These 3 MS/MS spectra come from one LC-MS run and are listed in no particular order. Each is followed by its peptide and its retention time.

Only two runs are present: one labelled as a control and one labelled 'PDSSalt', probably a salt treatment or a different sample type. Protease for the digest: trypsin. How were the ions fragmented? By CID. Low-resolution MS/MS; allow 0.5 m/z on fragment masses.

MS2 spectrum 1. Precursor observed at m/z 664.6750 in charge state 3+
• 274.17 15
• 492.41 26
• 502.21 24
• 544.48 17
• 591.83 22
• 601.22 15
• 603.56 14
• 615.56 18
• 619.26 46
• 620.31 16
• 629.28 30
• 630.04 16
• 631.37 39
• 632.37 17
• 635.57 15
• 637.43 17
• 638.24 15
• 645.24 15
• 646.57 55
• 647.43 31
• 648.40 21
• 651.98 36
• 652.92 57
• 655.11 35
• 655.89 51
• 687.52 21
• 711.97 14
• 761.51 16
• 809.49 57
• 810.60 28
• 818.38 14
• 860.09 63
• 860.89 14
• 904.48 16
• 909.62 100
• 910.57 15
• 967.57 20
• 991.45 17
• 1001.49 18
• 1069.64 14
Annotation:
m/z 274.17: y2
m/z 631.37: y5
m/z 904.48: y7
m/z 991.45: y8
m/z 603.56: y10++
m/z 687.52: y12++
m/z 818.38: y14++
m/z 619.26: b5
m/z 1001.49: b9
m/z 860.09: b15++
m/z 909.62: b16++
m/z 809.49: y14-H2O++
m/z 601.22: b5-H2O
m/z 492.41: b9-H2O++
m/z 502.21: y4 or b4-H2O
m/z 620.31: b5 isotope
m/z 632.37: y5 isotope
Candidate: QLDYVPATISC[Carbamidomethyl]LEEVVR (prob. 99%)
Elution time: 81.7 minutes

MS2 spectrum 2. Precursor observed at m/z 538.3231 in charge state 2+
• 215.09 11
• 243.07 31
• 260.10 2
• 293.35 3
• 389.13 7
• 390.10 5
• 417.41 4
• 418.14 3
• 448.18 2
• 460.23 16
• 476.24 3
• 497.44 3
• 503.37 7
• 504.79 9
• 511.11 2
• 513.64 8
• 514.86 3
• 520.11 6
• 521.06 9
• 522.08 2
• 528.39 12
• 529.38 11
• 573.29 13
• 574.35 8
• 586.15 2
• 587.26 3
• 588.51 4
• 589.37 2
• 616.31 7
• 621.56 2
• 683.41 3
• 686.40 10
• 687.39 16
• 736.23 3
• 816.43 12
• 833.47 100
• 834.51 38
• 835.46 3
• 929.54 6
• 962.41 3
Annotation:
m/z 260.10: y2
m/z 389.13: y3
m/z 460.23: y4
m/z 573.29: y5
m/z 686.40: y6
m/z 833.47: y7
m/z 417.41: y7++
m/z 243.07: b2
m/z 503.37: b4
m/z 616.31: b5
m/z 687.39: b6
m/z 816.43: b7
m/z 929.54: b8
m/z 215.09: a2
m/z 834.51: y7 isotope
Candidate: LEFLLAELK (prob. 99%)
Elution time: 71.6 minutes

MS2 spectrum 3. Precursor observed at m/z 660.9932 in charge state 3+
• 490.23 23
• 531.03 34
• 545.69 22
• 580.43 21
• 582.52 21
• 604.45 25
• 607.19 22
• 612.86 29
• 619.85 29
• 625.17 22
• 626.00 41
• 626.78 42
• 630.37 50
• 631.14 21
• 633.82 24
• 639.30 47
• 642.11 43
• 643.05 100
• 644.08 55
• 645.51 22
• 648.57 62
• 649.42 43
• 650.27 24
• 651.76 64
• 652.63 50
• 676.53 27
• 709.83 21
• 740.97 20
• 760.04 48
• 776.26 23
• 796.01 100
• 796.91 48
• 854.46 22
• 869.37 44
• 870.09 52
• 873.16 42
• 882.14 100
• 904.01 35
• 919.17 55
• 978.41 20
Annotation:
m/z 630.37: y5
m/z 643.05: y11++
m/z 760.04: y13++
m/z 882.14: y15++
m/z 619.85: b11++
m/z 676.53: b12++
m/z 740.97: b13++
m/z 904.01: b16++
m/z 854.46: b15++ or y7-H2O
Candidate: SMEDPHLDLAELENIVR (prob. 99%)
Elution time: 76.0 minutes